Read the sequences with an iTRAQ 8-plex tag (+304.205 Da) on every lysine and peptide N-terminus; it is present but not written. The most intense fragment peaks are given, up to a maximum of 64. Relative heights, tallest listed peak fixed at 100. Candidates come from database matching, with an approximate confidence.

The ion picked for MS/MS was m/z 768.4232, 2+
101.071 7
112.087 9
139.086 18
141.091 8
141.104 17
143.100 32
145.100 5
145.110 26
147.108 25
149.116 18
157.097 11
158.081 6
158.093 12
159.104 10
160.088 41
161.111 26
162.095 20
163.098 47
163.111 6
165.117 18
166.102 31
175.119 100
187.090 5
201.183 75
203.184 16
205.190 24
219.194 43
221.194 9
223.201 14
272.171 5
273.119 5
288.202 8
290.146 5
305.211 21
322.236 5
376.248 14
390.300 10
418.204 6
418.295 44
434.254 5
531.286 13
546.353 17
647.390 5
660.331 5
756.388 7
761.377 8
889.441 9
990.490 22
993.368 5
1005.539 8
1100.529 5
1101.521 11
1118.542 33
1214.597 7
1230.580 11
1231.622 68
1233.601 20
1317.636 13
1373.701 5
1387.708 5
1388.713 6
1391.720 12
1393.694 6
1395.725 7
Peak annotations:
175.119  y1
290.146  y2
418.204  y3
531.286  y4
660.331  y5
761.377  y6
889.441  y7
990.490  y8
1118.542  y9
418.295  b1
546.353  b2
1005.539  b6
158.093  y1-NH3
273.119  y2-NH3
1100.529  y9-H2O
1101.521  y9-NH3
390.300  a1
101.071  immonium Q
112.087  immonium R-NH3
305.211  whole tag
Matches:
* LQTQTELQDR, 0.99
Modified residues: only the fixed ones
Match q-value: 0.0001
Taxon: Acanthochromis polyacanthus
Neutral mass: 1534.832 Da
Order not fixed by the main ion series: none

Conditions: The analysed material came from Acanthochromis polyacanthus. The study examines how elevated CO2 (short-term, long-term developmental and inter-generational exposure) affects the brain proteome of 5-week-old juvenile spiny damselfish whose parents were either behaviourally sensitive or tolerant to elevated CO2. Pools of three brains per treatment and parental phenotype were labelled with iTRAQ 8-plex, giving two experiments (two family lines) each mixing four CO2 treatments for two parental phenotypes. Recorded for this sample: material: whole brain; time: juvenile, 5 weeks old; extract: protein, tryptic peptides, SCX fractionated; mixed channels: control and elevated CO2 (short-term, long-term, inter-generational) for sensitive and tolerant parental phenotypes. enzyme=trypsin. Acquired on Q Exactive HF.